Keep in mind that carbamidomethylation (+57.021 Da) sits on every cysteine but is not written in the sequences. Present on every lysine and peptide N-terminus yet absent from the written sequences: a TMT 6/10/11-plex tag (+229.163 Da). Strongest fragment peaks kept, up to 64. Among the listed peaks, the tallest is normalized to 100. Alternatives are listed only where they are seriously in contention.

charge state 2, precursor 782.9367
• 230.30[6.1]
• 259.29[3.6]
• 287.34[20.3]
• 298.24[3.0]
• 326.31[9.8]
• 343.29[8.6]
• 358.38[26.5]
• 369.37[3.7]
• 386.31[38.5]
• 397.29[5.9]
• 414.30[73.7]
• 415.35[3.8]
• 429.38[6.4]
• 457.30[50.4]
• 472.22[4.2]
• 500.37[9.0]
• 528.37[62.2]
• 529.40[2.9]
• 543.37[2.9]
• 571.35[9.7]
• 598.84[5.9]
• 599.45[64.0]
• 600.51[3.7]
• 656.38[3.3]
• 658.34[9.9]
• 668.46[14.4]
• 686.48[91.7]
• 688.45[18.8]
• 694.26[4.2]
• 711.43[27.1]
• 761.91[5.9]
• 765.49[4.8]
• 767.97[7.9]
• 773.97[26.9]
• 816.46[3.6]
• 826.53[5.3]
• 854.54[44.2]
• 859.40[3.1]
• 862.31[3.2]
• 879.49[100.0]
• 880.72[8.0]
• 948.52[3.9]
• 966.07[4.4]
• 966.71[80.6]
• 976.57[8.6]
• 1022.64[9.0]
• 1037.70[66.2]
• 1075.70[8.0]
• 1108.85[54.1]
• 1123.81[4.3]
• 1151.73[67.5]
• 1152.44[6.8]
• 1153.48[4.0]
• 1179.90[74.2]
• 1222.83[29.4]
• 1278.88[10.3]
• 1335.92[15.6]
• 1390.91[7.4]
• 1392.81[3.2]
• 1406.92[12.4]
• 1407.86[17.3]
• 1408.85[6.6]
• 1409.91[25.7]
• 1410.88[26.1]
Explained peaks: 259.29 -> a1 | 287.34 -> b1 | 326.31 -> y3-NH3 | 343.29 -> y3 | 358.38 -> a2 | 386.31 -> b2 | 397.29 -> y4-NH3 | 414.30 -> y4 | 415.35 -> y4+i | 429.38 -> a3 | 457.30 -> b3 | 500.37 -> a4 | 528.37 -> b4 | 529.40 -> b4+i | 543.37 -> y5 | 571.35 -> a5 | 599.45 -> b5 | 600.51 -> b5+i | 658.34 -> a6 | 668.46 -> b6-H2O | 686.48 -> b6 | 711.43 -> y7 | 773.97 -> p-H2O(2+) | 826.53 -> a8 | 854.54 -> b8 | 879.49 -> y9 | 948.52 -> y10-H2O | 966.71 -> y10 | 1022.64 -> b10 | 1037.70 -> y11 | 1108.85 -> y12 | 1151.73 -> b11 | 1179.90 -> y13 | 1222.83 -> b12 | 1278.88 -> y14 | 1390.91 -> b14
Best hit: GVAAASPAPAEAPAR
Estimated probability: 99%
Mods: only the fixed ones | Backbone bonds with an ion: 11 of 14 | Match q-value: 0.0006 | Residues the ladder does not order: P7-A8, P9-A10, P13-A14

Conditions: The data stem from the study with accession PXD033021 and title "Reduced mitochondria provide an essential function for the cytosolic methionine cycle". Derived from Paratrimastix pyriformis. The study maps the subcellular proteome of the free-living anaerobic flagellate Paratrimastix pyriformis, which has reduced mitochondria, using LOPIT. Differential centrifugation fractions were TMT-labelled, pooled into one multiplex and split into high-pH reversed-phase fractions, to assign proteins to organelles including those of one-carbon folate metabolism. Recorded for this sample: material: cells; tmt channels: differential centrifugation subcellular fractions (LOPIT). enzyme=trypsin. Peptides were fragmented with CID and the spectra were recorded on Orbitrap Fusion. Fragment m/z values are accurate only to about 0.5.